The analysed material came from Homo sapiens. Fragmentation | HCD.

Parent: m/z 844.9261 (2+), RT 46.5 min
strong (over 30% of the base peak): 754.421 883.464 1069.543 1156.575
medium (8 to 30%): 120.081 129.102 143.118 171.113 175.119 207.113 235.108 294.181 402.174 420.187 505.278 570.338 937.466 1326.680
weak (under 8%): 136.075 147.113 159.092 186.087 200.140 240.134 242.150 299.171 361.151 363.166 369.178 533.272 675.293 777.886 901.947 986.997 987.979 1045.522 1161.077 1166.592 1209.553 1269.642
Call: SFQGISWEPSPGAGIR, 99%
Chemical formula: C76H113N21O23
Calculated mass: 1687.8318 Da
Protein match: T-cell surface glycoprotein CD1e, membrane-associated (CD1E, P15812)
Protein positions: 149-164
Measured neutral mass: 1687.838 Da
Order not fixed by the main ion series: S1-F2, P9-S10, P11-I15
Ion assignments:
175.119  y1 +R
570.338  y6
754.421  y8 +PS
883.464  y9 +E
1069.543  y10 +W
1156.575  y11 +S
1326.680  y13 +GI
235.108  b2 +SF
363.166  b3 +Q
420.187  b4 +G
533.272  b5 +I
402.174  b4-H2O
207.113  a2
505.278  a5
143.118  int(GI-CO)
171.113  int(GI)
186.087  int(QG)
242.150  int(AGI)
299.171  int(QGI)
120.081  immonium F
159.092  immonium W